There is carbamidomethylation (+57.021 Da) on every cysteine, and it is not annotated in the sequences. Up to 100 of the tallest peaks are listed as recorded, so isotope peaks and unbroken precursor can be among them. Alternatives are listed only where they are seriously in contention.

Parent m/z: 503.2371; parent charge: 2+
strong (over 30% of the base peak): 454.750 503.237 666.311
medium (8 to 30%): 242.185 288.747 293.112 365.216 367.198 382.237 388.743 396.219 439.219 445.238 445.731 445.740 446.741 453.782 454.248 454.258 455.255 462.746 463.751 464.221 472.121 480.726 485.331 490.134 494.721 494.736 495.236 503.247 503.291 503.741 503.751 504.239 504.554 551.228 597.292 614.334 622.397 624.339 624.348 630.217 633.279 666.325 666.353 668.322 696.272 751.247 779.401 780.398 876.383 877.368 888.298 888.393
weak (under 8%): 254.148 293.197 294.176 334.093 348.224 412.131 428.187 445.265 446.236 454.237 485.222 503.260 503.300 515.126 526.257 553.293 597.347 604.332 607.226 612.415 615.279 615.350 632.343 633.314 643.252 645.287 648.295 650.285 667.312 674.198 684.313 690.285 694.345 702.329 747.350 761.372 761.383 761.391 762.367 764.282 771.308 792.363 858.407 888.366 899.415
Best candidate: KLS[+79.9663]ASYEK (85%); KLSAS[+79.9663]YEK (15%)
The doubt is over which residue is modified.
PTMs: phosphorylation on S3
Molecular formula: C41H69N10O17P
Mass error: +1.7 ppm
Explained intensity: 28%
Bonds covered: 5 of 7
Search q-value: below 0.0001
Source protein: F-box/WD repeat-containing protein 1A (BTRC, Q9Y297)
Protein positions: 125-132
Protein's organism: Homo sapiens
Order not shown by the fragments: Y6-K8
Fragment annotation (best match): b2 = 242.185 | b4-H3PO4 = 382.237 | y3 = 439.219 | parent-H3PO4(2+) = 454.248 | parent-NH3(2+) = 494.721 | parent(2+) = 503.237 | y4 = 526.257 | y5 = 597.292 | b6-H3PO4 = 632.343 | y6-H3PO4 = 666.311 | y6-H3PO4 13C = 667.312 | b7-H3PO4 = 761.383 | y6 = 764.282 | y7-H3PO4 = 779.401 | y7-H3PO4 13C = 780.398 | y7 = 877.368

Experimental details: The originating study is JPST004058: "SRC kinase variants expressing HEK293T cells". The biological material was derived from Homo sapiens. The sample: strain: HEK293T; material: cell lysate; extract: TiO2 phosphopeptide enrichment. The proteins had been digested by trypsin.